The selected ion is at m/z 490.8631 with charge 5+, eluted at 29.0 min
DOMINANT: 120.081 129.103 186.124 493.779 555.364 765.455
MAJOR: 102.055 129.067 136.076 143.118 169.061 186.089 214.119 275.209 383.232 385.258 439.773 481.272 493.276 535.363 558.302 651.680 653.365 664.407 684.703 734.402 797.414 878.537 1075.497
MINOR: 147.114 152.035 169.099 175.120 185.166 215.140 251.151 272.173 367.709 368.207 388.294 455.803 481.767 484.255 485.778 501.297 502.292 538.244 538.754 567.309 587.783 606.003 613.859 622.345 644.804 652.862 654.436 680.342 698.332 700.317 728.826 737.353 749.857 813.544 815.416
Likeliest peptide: GQNVVGYKHYPDDVLTEFIKK, 99%
Modifications: none
Theoretical neutral mass: 2449.2642 Da
Precursor neutral mass: 2449.279 Da
Fragment ions:
- 129.103: y1-H2O
- 765.455: y6
- 120.081: immonium F
- 535.363: y4
- 136.076: immonium Y
- 186.089: b2
- 169.061: b2-NH3
- 102.055: immonium E
- 664.407: y5
- 684.703: y17+++
- 878.537: y7
- 734.402: y12++
- 439.773: y7++
- 275.209: y2
- 383.232: y6++
- 653.365: y11++ isotope
- 651.680: y16+++
- 147.114: y1
- 652.862: y11++
- 728.826: b13-NH3++
- 388.294: y3
- 737.353: b13++
Further peaks fit a co-eluting peptide: ELTEKDVVGILPR, charge 3, m/z 490.29; its peaks: y1 175.120, y2 272.173, y3 385.258, y5 555.364, y6 654.436, b7 815.416

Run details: In terms of species, the sample is from Desulfofundulus sp. TPOSR. The digestion used trypsin. Instrument and fragmentation method: Orbitrap Exploris 480, HCD.